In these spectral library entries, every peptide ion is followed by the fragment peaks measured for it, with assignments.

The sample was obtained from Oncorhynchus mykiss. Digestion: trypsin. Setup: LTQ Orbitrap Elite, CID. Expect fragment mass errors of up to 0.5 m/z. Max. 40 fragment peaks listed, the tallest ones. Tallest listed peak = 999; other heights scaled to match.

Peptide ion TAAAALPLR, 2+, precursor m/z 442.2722
145.17 76 a2
167.08 34
173.02 137 b2
199.18 74
242.31 35
244.17 191 b3
270.38 22
279.51 22
287.09 72
297.15 45 b4-18
315.17 354 b4
356.28 129 y7^2
358.31 24 a5
368.36 229 y3-17 or b5-18
385.24 691 y3
386.38 376
395.35 19
404.31 28
417.66 65
420.71 25
421.99 39
428.11 44
430.39 27
431.00 19
433.15 215 precursor-18^2
433.77 64
435.81 60
436.46 36
438.98 21
481.23 175 b6-18
498.51 751 y4
499.36 264 b6
523.94 19
533.17 36
569.41 999 y5
570.27 26 y5 M+1
640.52 427 y6
658.79 20
711.47 699 y7
712.59 36 y7 M+1
Probability correct: 99%